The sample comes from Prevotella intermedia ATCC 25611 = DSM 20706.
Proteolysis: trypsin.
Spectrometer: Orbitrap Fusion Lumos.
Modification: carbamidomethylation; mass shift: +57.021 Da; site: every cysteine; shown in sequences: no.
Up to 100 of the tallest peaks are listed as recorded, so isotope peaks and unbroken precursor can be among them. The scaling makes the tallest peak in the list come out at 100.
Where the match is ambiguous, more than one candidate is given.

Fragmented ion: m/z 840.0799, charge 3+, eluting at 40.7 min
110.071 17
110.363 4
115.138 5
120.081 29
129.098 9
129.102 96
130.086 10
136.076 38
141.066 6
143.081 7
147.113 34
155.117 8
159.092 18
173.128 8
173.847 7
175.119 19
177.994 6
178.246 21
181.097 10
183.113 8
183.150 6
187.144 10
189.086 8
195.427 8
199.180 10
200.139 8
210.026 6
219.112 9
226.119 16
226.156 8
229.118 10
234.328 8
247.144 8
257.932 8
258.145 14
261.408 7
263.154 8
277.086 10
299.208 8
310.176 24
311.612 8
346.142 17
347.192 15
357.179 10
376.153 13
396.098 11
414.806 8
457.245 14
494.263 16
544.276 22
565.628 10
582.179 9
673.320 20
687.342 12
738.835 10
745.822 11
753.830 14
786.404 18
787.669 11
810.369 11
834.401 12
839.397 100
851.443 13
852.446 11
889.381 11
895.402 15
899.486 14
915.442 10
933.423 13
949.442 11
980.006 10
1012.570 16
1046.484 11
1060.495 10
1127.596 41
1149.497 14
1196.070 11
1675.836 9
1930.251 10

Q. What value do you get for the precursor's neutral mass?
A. 2517.218 Da = 3 × (m/z − 1.00728).

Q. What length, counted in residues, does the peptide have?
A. The peptide has 21 residues.

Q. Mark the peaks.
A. y1-H2O (129.10) | y9 (1127.60) | imm. Y (136.08) | y1 (147.11) | imm. F (120.08) | y2 (310.18) | y4 (544.28) | y5 (673.32) | y6 (786.40) | y8 (1012.57) | y3 (457.25) | y7 (899.49) | b13²⁺ (753.83) | b10 (1149.50) | b8 (933.42) | precursor-NH3³⁺ (834.40) | b6 (687.34) | y17²⁺ (1046.48) | b14²⁺ (810.37) | VQE internal (357.18) | y1-NH3 (130.09) | b2 (200.14) | b3 (299.21) | b2-NH3 (183.11)

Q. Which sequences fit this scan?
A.
  KAVQEMMDSENKDLLIESFYK [99%]

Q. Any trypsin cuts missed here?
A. The sequence shows 2: after K1 and K12.

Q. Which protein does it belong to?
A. Phosphoglucomutase (PIOMA14_II_0795, A0A0S3UPC1), residues 67 to 87 (shared; other genes: 9).